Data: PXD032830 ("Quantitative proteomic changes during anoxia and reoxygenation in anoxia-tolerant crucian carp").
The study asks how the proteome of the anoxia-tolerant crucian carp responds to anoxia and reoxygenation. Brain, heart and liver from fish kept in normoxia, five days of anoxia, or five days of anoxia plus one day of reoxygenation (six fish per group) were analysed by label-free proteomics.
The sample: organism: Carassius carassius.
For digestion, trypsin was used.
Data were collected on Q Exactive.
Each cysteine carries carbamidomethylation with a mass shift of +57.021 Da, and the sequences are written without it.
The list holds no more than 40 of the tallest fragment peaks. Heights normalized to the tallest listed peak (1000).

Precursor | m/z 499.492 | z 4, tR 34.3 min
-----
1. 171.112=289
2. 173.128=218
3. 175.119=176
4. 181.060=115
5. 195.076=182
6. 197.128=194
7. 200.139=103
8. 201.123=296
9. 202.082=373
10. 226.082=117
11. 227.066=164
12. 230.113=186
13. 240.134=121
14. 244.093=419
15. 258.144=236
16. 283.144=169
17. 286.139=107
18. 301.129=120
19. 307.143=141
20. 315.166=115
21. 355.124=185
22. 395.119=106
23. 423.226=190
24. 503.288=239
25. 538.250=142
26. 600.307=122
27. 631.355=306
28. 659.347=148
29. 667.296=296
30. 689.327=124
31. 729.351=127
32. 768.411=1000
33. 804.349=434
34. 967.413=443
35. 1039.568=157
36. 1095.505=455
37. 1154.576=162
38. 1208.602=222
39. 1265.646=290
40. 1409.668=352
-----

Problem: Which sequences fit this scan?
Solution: {"TQDQISNIKYHEDFEK": "90%", "TQEQISNVKYHEDFEK": "5%"}
The fragments do not clearly separate these candidates.

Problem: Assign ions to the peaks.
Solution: 423.226 = y3; 538.250 = y4; 667.296 = y5; 804.349 = y6; 967.413 = y7; 1095.505 = y8; 1208.602 = y9; 1409.668 = y11; 230.113 = b2; 729.351 = b12²⁺; 258.144 = y2-H2O; 315.166 = int(ISN)